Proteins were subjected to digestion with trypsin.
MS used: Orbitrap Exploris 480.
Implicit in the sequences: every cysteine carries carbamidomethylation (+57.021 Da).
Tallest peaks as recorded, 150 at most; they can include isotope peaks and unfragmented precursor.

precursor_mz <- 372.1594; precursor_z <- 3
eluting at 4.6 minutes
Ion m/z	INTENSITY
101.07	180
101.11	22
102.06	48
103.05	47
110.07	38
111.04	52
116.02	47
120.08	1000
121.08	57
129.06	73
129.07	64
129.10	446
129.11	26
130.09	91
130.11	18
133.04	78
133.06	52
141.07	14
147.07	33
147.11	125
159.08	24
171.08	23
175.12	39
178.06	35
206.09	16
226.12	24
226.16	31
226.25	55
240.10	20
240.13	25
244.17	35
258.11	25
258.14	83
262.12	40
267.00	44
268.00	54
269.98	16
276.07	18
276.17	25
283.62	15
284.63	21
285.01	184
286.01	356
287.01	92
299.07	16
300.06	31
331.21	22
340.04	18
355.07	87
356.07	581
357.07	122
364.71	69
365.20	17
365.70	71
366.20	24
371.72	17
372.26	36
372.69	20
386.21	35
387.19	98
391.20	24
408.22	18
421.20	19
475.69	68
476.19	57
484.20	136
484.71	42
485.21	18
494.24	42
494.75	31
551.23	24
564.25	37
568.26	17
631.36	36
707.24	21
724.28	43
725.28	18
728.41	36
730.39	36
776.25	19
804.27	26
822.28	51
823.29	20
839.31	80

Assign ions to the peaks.
* 147.11 = y1 +K
* 564.25 = y4 +CQE
* 724.28 = y5 +C
* 484.20 = y7++ +KD
* 276.17 = b2 +FK
* 391.20 = b3 +D
* 551.23 = b4 +C
* 839.31 = b6 +CQ
* 129.10 = y1-H2O
* 130.09 = y1-NH3
* 258.14 = y2-H2O
* 386.21 = y3-H2O
* 387.19 = y3-NH3
* 707.24 = y5-NH3
* 475.69 = y7-NH3++
* 822.28 = b6-NH3
* 101.07 = imm(Q)
* 101.11 = imm(K)
* 102.06 = imm(E)
* 120.08 = imm(F)
* 133.04 = imm(C(cam))
* 121.08 = imm(F) 13C
* 130.11 = y1-H2O 13C
* 476.19 = y7-NH3++ 13C
* 484.71 = y7++ 13C
* 485.21 = y7++ 13C2
* 725.28 = y5 13C
* 823.29 = b6-NH3 13C

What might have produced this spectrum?
FKDCCQEK, 0.99

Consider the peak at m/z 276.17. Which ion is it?
m/z 276.17: b2, the first 2 residues (FK), charge 1+.

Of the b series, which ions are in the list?
b2, b3, b4 and b6.

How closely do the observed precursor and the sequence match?
Expected m/z 372.1600; deviation -1.7 ppm.

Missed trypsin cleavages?
Cleavage did not occur after K2; the total is 1.